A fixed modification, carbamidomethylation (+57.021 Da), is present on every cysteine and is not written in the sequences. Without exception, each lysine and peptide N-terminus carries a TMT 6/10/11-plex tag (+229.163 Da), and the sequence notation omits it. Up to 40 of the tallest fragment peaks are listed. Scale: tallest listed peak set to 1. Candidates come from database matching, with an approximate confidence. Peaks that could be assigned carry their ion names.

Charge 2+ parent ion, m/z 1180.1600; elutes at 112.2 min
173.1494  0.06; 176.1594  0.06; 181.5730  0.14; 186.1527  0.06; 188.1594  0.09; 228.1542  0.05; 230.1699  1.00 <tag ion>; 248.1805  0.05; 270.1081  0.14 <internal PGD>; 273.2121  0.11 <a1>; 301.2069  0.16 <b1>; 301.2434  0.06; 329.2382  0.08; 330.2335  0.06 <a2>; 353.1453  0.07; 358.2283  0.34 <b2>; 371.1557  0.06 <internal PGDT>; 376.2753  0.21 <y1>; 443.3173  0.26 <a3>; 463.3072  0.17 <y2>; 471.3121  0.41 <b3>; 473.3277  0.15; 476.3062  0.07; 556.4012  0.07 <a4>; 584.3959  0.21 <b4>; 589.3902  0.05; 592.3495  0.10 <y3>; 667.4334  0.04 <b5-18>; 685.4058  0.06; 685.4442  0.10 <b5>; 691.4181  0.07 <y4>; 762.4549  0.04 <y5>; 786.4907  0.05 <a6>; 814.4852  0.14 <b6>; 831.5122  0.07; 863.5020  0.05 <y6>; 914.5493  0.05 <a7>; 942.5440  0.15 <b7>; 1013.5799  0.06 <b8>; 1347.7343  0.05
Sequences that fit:
- AGLLTEQAPGDTLTAVESK 99%
Modified residues: only the fixed ones
Chemical formula: C97[13C]8H177N23[15N]2O35
Theoretical neutral mass: 2358.3048 Da
Intensity explained: 78%
Cleavages seen: 14 of 18
From protein: Vacuolar protein sorting-associated protein 33B (Vps33b, P59016)
Protein positions: 440-458
Protein's organism: Mus musculus
Precursor neutral mass: 2358.305 Da

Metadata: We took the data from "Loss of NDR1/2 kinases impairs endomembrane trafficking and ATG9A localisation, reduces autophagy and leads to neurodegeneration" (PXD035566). This one is from Mus musculus. The digest was prepared with trypsin. Instrument = Orbitrap Eclipse; fragmentation = HCD.